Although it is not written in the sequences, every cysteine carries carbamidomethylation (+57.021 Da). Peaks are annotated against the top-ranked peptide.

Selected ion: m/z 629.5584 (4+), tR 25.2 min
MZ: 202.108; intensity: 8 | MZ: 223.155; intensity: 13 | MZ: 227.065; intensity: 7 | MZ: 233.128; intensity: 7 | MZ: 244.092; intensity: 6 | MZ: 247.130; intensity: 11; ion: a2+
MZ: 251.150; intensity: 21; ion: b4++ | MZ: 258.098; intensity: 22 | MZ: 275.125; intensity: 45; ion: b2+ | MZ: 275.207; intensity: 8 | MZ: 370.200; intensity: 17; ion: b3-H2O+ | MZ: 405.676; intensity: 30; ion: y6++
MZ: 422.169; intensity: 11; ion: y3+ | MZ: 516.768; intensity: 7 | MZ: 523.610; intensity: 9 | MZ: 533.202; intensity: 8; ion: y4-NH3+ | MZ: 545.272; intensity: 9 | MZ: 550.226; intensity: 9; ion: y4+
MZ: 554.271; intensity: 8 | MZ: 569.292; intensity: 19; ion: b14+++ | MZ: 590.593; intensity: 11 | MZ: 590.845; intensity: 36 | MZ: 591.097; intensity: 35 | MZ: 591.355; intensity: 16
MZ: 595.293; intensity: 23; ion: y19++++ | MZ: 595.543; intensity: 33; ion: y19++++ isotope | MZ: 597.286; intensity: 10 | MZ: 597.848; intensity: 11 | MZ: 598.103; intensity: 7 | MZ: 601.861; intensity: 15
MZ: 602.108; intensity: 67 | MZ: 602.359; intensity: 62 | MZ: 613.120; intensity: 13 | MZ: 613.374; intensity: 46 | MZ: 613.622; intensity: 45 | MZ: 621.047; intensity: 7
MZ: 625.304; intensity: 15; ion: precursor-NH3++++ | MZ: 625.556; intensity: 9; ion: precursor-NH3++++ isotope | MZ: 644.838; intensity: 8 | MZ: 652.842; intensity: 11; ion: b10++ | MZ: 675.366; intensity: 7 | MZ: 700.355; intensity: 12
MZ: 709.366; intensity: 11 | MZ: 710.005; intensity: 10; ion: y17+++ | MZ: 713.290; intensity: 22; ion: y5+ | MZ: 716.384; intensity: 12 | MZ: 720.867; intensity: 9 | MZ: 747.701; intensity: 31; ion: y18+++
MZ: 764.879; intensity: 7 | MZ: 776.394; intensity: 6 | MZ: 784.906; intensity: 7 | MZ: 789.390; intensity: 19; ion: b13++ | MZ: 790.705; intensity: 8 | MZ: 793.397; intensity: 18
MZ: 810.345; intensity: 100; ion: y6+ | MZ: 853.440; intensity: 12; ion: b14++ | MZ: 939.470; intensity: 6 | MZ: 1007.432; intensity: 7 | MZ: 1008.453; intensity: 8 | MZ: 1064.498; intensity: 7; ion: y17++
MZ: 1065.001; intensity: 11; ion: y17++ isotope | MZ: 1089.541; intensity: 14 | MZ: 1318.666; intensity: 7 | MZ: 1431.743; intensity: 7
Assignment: HHLIEHMRLHSGEKPYQCDK [very strong, 99%]
PTMs: only the fixed ones
Elemental formula: C108H167N35O31S2
Monoisotopic mass: 2514.2009 Da
Error: +1.4 ppm
Backbone bonds with an ion: 10 of 19
Protein's organism: Homo sapiens
Measured neutral mass: 2514.204 Da
Order not fixed by the main ion series: E5-H10, S11-E13, C18-K20

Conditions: Sample source (organism): Homo sapiens. Conditions of this sample: strain: U2OS; treatment: hydroxyurea; time: 24 h; extract: His10-SUMO-2 conjugate purification (denaturing). Proteins were subjected to digestion with trypsin. Precursors were fragmented using HCD.